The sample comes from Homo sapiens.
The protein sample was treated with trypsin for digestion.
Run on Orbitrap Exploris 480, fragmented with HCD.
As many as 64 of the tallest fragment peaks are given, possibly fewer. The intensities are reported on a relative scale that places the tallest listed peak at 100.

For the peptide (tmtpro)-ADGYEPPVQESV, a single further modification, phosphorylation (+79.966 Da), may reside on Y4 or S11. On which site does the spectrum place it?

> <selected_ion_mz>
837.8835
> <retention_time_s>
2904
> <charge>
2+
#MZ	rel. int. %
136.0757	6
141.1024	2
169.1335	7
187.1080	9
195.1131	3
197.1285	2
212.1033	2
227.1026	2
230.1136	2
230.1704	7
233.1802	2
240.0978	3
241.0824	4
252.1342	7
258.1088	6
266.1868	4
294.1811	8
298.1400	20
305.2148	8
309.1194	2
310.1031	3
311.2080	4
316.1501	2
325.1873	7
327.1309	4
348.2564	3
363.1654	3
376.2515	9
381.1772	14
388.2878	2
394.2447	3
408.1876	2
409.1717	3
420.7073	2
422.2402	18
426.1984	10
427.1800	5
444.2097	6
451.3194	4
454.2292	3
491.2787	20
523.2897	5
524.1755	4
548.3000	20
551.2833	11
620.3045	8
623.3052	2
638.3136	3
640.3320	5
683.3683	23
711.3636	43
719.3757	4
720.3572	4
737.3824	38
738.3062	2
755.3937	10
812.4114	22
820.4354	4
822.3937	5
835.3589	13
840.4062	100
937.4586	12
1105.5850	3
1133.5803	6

S11 is the modified position, so the peptide reads (tmtpro)-ADGYEPPVQES(ph)V. The fragment evidence, b4 at 711.3636, y7 at 835.3589 and b5 at 840.4062, agrees with S11 but not with Y4.

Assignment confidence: high, 99%
Fragment assignments: [(738.31, "y6"), (835.36, "y7"), (376.25, "b1"), (491.28, "b2"), (548.30, "b3"), (711.36, "b4"), (840.41, "b5"), (937.46, "b6"), (1133.58, "b8"), (187.11, "y2-H3PO4"), (316.15, "y3-H3PO4"), (444.21, "y4-H3PO4"), (524.18, "y4-H2O"), (640.33, "y6-H3PO4"), (737.38, "y7-H3PO4"), (822.39, "b5-H2O"), (348.26, "a1"), (683.37, "a4"), (812.41, "a5"), (1105.59, "a8"), (169.13, "PV-CO internal"), (195.11, "PP internal"), (197.13, "PV internal"), (227.10, "EP internal"), (230.11, "QE-CO internal"), (240.10, "QE-H2O internal"), (258.11, "QE internal"), (294.18, "PPV internal"), (325.19, "PVQ internal"), (422.24, "PPVQ internal"), (454.23, "PVQE internal"), (551.28, "PPVQE internal"), (136.08, "Imm-Y"), (305.21, "tag ion")]